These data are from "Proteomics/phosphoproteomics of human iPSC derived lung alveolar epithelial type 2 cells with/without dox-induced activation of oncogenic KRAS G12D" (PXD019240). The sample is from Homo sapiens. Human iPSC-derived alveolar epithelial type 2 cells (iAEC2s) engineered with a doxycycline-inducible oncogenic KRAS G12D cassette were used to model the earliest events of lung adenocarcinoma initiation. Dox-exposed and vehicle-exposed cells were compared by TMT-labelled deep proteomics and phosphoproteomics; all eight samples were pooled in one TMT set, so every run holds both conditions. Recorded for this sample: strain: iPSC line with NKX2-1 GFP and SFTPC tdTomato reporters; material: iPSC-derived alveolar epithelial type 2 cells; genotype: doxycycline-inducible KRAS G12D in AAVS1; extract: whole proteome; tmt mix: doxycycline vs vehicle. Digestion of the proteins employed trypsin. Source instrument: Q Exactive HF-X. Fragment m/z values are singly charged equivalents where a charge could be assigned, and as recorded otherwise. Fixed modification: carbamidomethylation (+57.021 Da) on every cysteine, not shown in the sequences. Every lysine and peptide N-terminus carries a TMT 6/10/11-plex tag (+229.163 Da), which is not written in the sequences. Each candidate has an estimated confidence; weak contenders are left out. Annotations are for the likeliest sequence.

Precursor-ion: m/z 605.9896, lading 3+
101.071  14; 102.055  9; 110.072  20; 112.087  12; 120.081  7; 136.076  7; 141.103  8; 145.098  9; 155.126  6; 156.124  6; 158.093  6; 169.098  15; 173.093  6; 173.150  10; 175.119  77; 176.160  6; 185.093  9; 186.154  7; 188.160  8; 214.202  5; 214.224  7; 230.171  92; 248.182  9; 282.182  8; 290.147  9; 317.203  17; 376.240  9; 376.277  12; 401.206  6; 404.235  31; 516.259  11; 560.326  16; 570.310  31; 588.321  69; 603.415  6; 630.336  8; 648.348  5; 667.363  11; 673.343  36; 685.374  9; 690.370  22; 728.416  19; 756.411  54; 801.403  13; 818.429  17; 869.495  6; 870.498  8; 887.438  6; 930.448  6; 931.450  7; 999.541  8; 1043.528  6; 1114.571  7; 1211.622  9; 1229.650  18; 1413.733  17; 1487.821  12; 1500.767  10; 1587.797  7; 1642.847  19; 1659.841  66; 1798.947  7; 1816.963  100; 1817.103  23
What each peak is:
175.119: y1 +R
290.147: y2 +D
690.370: y5 +PFR
818.429: y6 +Q
317.203: b1 +S
404.235: b2 +S
588.321: b4 +PS
685.374: b5 +P
756.411: b6 +A
869.495: b7 +L
158.093: y1-NH3
673.343: y5-NH3
801.403: y6-NH3
401.206: y6-NH3 2+
930.448: y7-NH3
1043.528: y8-NH3
1114.571: y9-NH3
1211.622: y10-NH3
570.310: b4-H2O
667.363: b5-H2O
376.240: a2
560.326: a4
728.416: a6
141.103: internal-PA-CO
169.098: internal-PA
185.093: internal-SP
282.182: internal-PAL
516.259: internal-PFRD
101.071: immonium Q
102.055: immonium E
112.087: immonium R-NH3
120.081: immonium F
230.171: intact tag
Sequences that fit:
* SSPSPALEQPFRDR (prob. 99%)
Mods: only the fixed ones
Elemental formula: C76[13C]4H127N22[15N]O25
Calculated mass: 1814.9478 Da
Precursor error: -0.5 ppm
Bonds covered: 10 of 13